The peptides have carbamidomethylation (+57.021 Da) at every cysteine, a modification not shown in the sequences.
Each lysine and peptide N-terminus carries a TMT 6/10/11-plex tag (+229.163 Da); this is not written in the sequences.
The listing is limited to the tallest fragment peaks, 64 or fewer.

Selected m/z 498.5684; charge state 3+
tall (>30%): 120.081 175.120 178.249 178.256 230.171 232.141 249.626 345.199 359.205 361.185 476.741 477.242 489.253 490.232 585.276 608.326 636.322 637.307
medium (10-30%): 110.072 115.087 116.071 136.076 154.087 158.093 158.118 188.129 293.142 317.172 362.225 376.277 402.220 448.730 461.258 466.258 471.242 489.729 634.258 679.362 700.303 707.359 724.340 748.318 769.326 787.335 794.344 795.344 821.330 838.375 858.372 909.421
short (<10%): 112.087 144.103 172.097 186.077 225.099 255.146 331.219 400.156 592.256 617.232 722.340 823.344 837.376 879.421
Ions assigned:
mz,ion
175.120,y1
361.185,y3
249.626,y4²⁺
585.276,y5
293.142,y5²⁺
700.303,y6
787.335,y7
858.372,y8
345.199,b1
402.220,b2
489.253,b3
636.322,b4
707.359,b5
909.421,b7
158.093,y1-NH3
769.326,y7-H2O
471.242,b3-H2O
461.258,a3
608.326,a4
679.362,a5
225.099,internal SH
110.072,H immonium
112.087,R-NH3 immonium
120.081,F immonium
230.171,intact tag
Assignment: DGSFASN[Deamidated]SHGER (0.99)
PTMs: deamidation on N7
Chemical formula: C58[13C]4H93N18[15N]O24
Calculated monoisotopic mass: 1492.6745 Da
Explained intensity: 51%
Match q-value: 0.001
Protein: Transcriptional regulator, XRE family (Dhaf_0945, B8FYC1)
Residues: 116-127
Protein's organism: Desulfitobacterium hafniense
Neutral mass: 1492.683 Da

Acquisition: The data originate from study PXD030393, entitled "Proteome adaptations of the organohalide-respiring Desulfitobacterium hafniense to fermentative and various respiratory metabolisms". In terms of species, the sample is from Desulfitobacterium hafniense DCB-2. Sample details: strain: DCB-2; material: cells; extract: OFF-Gel peptide fraction; fraction: 01. Proteolysis: trypsin. Spectra were recorded on Orbitrap Fusion Lumos using HCD fragmentation.